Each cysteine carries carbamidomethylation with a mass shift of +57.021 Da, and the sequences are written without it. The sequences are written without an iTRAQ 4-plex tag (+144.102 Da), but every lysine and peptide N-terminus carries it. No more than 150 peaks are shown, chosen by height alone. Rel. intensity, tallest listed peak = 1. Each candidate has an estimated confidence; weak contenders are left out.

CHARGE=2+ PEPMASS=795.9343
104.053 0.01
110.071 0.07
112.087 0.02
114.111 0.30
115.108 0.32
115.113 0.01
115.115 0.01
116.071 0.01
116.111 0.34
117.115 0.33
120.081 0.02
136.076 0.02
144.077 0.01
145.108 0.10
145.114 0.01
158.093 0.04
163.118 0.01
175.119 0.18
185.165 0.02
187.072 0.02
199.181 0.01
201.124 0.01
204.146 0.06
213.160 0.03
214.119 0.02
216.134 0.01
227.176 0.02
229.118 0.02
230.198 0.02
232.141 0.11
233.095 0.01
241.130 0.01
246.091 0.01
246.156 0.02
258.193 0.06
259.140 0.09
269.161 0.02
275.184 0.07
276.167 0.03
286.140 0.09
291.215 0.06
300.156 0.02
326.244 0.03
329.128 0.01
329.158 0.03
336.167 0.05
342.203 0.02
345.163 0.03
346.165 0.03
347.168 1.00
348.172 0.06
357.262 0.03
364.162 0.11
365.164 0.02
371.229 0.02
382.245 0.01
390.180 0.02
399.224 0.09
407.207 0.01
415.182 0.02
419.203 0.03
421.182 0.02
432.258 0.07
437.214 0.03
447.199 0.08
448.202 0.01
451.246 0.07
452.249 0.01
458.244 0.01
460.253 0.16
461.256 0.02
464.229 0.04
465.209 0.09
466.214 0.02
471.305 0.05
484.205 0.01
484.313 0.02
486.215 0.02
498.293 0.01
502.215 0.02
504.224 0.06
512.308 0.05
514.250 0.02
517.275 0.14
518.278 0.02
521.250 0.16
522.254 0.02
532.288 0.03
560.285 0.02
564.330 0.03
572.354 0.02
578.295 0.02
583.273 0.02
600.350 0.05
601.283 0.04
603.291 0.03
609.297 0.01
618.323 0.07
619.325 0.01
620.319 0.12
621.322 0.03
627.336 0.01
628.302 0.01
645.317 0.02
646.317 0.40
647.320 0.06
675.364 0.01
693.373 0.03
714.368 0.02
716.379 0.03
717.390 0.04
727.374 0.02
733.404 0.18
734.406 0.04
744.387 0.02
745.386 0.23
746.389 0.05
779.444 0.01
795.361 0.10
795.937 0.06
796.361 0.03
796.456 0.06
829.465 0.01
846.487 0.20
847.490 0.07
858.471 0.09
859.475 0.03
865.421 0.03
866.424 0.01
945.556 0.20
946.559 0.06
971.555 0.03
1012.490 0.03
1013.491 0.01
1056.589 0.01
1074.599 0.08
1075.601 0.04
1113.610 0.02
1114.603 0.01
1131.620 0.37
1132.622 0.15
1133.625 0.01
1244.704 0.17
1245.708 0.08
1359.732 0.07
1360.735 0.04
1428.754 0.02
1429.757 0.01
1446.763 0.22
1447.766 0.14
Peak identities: {"175.12": "y1", "276.17": "y2", "407.21": "y3", "464.23": "y4", "521.25": "y5", "620.32": "y6", "733.40": "y7", "846.49": "y8", "945.56": "y9", "1074.60": "y10", "1131.62": "y11", "1244.70": "y12", "1359.73": "y13", "232.14": "b1", "347.17": "b2", "460.25": "b3", "517.28": "b4", "646.32": "b5", "745.39": "b6", "858.47": "b7", "971.56": "b8", "158.09": "y1-NH3", "259.14": "y2-NH3", "390.18": "y3-NH3", "447.20": "y4-NH3", "504.22": "y5-NH3", "603.29": "y6-NH3", "716.38": "y7-NH3", "829.47": "y8-NH3", "1056.59": "y10-H2O", "1113.61": "y11-H2O", "329.16": "b2-H2O", "628.30": "b5-H2O", "727.37": "b6-H2O", "204.15": "a1", "432.26": "a3", "618.32": "a5", "717.39": "a6", "795.94": "prec++", "185.17": "internal-VI-CO", "187.07": "internal-GE", "199.18": "internal-IL-CO", "201.12": "internal-DI-CO", "213.16": "internal-VI", "214.12": "internal-VGG", "227.18": "internal-IL", "229.12": "internal-DI", "233.10": "internal-MT", "246.09": "internal-GGM", "286.14": "internal-DIG", "300.16": "internal-IGE", "326.24": "internal-VIL", "342.20": "internal-EVI", "399.22": "internal-IGEV", "415.18": "internal-DIGE", "104.05": "immonium M", "112.09": "immonium R-NH3", "145.11": "intact tag", "114.11": "reporter", "115.11": "reporter", "115.11": "reporter", "115.12": "reporter", "116.11": "reporter", "117.12": "reporter", "348.17": "b2 isotope", "448.20": "y4-NH3 isotope", "461.26": "b3 isotope", "518.28": "b4 isotope", "522.25": "y5 isotope", "619.33": "a5 isotope", "621.32": "y6 isotope", "647.32": "b5 isotope", "734.41": "y7 isotope", "746.39": "b6 isotope", "847.49": "y8 isotope", "859.48": "b7 isotope", "946.56": "y9 isotope", "1075.60": "y10 isotope", "1132.62": "y11 isotope", "1133.63": "y11 2nd isotope", "1245.71": "y12 isotope", "1360.74": "y13 isotope"}
Best hit: SDIGEVILVGGMTR
Reliability: very high
Modified residues: only the fixed ones
Monoisotopic mass: 1589.8569 Da
Matched intensity: 77%
Organism: Mus musculus
Neutral mass: 1589.854 Da
Order not fixed by the main ion series: none

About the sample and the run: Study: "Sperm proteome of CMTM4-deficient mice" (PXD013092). The origin of the sample is Mus musculus. Sample conditions: material: sperm; itraq mix: Cmtm4 knockout and wild type. The proteins had been digested by trypsin. Mass spectrometer used: Q Exactive.